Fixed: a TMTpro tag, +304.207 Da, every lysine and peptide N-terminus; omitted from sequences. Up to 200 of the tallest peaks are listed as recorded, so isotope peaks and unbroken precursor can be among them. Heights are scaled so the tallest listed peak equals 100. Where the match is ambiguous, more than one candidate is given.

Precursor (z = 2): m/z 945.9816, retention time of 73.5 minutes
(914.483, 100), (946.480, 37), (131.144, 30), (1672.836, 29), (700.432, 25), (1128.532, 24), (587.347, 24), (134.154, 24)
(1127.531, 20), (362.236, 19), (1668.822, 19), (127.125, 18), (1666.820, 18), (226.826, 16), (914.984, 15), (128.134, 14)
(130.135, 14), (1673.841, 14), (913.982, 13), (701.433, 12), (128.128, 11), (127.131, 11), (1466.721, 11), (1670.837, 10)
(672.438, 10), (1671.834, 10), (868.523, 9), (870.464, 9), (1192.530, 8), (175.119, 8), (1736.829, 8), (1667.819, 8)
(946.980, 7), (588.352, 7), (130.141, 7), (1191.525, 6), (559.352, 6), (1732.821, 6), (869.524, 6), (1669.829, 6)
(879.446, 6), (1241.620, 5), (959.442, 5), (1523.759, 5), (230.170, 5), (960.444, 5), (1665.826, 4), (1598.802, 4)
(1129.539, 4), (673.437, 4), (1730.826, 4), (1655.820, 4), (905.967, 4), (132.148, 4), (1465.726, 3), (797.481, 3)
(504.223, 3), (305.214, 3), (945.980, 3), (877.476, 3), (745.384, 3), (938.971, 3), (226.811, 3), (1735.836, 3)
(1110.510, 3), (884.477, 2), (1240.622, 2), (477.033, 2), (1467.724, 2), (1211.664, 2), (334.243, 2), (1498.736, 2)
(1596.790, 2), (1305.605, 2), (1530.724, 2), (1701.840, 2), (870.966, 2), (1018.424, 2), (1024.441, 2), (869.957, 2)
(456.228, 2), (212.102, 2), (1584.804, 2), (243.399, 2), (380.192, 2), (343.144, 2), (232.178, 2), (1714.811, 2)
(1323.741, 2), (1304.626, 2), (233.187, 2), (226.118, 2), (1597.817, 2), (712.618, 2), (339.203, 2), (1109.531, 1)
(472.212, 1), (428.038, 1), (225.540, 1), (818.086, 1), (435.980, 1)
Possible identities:
1) GPQLPAPNMLMM[Oxidation]DR - weak, 55%
2) GPQLPAPNMLM[Oxidation]MDR - weak, 40%
Localization is not certain.
Observed mass: 1889.949 Da
Fragment annotation (top candidate): 127.125 (tag reporter), 127.131 (tag reporter), 128.128 (tag reporter), 128.134 (tag reporter), 130.135 (tag reporter), 130.141 (tag reporter), 131.144 (tag reporter), 132.148 (tag reporter), 134.154 (tag reporter), 175.119 (y1), 305.214 (whole tag), 334.243 (a1), 339.203 (internal PQL), 343.144 (internal PNM), 362.236 (b1), 380.192 (internal PAPN), 456.228 (internal PNML), 504.223 (y4-CH4SO), 559.352 (a3), 587.347 (b3), 588.352 (b3 13C), 672.438 (a4), 673.437 (a4 13C), 700.432 (b4), 701.433 (b4 13C), 797.481 (b5), 868.523 (b6), 869.524 (b6 13C), 913.982 (p-CH4SO 2+), 945.980 (p 2+), 959.442 (y8-CH4SO), 960.444 (y8-CH4SO 13C), 1127.531 (y10-CH4SO), 1128.532 (y10-CH4SO 13C), 1129.539 (y10-CH4SO 13C2), 1191.525 (y10), 1192.530 (y10 13C), 1240.622 (y11-CH4SO), 1304.626 (y11), 1323.741 (b10), 1465.726 (y13-CH4SO), 1584.804 (b12-NH3)

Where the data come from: enzyme=trypsin. Note that the instrument was Orbitrap Fusion Lumos.